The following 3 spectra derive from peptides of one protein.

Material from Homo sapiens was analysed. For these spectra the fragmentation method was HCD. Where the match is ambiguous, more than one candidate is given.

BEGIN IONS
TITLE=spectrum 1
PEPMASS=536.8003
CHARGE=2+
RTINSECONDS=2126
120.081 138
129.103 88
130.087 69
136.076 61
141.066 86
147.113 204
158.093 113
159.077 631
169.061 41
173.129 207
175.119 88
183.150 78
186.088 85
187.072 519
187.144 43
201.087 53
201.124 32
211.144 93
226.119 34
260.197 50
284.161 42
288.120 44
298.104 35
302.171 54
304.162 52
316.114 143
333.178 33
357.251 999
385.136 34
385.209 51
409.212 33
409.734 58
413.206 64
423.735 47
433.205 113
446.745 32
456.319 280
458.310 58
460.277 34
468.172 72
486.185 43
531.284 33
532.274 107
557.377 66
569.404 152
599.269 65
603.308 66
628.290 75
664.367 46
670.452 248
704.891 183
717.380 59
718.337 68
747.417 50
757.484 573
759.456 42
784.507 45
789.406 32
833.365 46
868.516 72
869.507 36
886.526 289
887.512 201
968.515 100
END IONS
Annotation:
* 147.113 = y1+
* 260.197 = y2+
* 357.251 = y3+
* 456.319 = y4+
* 569.404 = y5+
* 670.452 = y6+
* 757.484 = y7+
* 886.526 = y8+
* 187.072 = b2+
* 316.114 = b3+
* 129.103 = y1-H2O+
* 130.087 = y1-NH3+
* 868.516 = y8-H2O+
* 869.507 = y8-NH3+
* 169.061 = b2-H2O+
* 298.104 = b3-H2O+
* 385.136 = b4-H2O+
* 486.185 = b5-H2O+
* 599.269 = b6-H2O+
* 159.077 = a2+
* 288.120 = a3+
* 183.150 = internal PI-CO
* 201.087 = internal AE
* 211.144 = internal PI
* 284.161 = internal STI-H2O
* 302.171 = internal STI
Putative IDs:
1) N(deam)AESTIVPIK (prob. 99%)

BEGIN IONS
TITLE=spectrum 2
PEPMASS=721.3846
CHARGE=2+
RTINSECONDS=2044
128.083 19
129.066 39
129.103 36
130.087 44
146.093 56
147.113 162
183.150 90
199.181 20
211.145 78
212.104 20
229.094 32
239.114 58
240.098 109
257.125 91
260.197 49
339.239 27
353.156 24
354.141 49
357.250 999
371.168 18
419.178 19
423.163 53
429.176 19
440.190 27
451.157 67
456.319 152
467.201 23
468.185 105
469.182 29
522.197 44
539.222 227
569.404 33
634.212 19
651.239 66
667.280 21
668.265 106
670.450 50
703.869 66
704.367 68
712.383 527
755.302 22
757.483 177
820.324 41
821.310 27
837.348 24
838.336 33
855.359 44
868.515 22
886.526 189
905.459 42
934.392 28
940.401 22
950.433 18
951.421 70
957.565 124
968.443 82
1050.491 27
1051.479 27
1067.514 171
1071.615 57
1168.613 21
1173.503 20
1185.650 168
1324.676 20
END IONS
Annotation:
* 147.113 = y1+
* 260.197 = y2+
* 357.250 = y3+
* 456.319 = y4+
* 569.404 = y5+
* 670.450 = y6+
* 757.483 = y7+
* 886.526 = y8+
* 957.565 = y9+
* 1071.615 = y10+
* 1185.650 = y11+
* 257.125 = b2+
* 371.168 = b3+
* 129.103 = y1-H2O+
* 130.087 = y1-NH3+
* 339.239 = y3-H2O+
* 868.515 = y8-H2O+
* 1168.613 = y11-NH3+
* 239.114 = b2-H2O+
* 240.098 = b2-NH3+
* 353.156 = b3-H2O+
* 354.141 = b3-NH3+
* 467.201 = b4-H2O+
* 468.185 = b4-NH3+
* 539.222 = b5-NH3+
* 667.280 = b6-H2O+
* 668.265 = b6-NH3+
* 755.302 = b7-NH3+
* 855.359 = b8-H2O+
* 968.443 = b9-H2O+
* 1067.514 = b10-H2O+
* 712.383 = p-H2O++
* 183.150 = internal PI-CO
* 211.145 = internal PI
* 229.094 = internal NN
* 429.176 = internal NNAE
Putative IDs:
1) QQNNAESTIVPIK (prob. 99%)

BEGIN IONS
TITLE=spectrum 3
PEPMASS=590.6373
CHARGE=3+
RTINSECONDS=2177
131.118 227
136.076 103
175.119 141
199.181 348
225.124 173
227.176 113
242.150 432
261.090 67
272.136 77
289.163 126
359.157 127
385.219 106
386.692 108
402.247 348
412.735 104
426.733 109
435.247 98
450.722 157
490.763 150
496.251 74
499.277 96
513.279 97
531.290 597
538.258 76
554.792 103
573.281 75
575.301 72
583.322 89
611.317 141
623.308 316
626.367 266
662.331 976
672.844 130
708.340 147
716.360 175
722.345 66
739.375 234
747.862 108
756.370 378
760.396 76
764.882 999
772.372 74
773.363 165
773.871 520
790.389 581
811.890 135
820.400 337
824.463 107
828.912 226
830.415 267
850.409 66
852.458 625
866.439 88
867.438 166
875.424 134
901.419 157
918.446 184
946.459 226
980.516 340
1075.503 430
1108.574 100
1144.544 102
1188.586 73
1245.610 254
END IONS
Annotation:
* 175.119 = y1+
* 289.163 = y2+
* 402.247 = y3+
* 531.290 = y4+
* 662.331 = y5+
* 790.389 = y6+
* 918.446 = y7+
* 1144.544 = y9+
* 708.340 = y11++
* 764.882 = y12++
* 828.912 = y13++
* 242.150 = b2+
* 626.367 = b5+
* 852.458 = b7+
* 426.733 = b7++
* 980.516 = b8+
* 490.763 = b8++
* 1108.574 = b9+
* 554.792 = b9++
* 272.136 = y2-NH3+
* 385.219 = y3-NH3+
* 513.279 = y4-H2O+
* 772.372 = y6-H2O+
* 773.363 = y6-NH3+
* 386.692 = y6-H2O++
* 901.419 = y7-NH3+
* 450.722 = y7-H2O++
* 756.370 = y12-NH3++
* 820.400 = y13-NH3++
* 225.124 = b2-NH3+
* 824.463 = a7+
* 261.090 = internal ME
Putative IDs:
1) LQLRDPEQQMELNR (prob. 99%)

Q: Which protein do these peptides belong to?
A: Low-density lipoprotein receptor class A domain-containing protein 4 (LDLRAD4, O15165).

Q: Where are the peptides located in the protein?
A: LQLRDPEQQMELNR (189-202), QQNNAESTIVPIK (284-296), NAESTIVPIK (287-296).

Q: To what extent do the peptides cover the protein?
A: Coverage: 27 of 306 residues, 9%.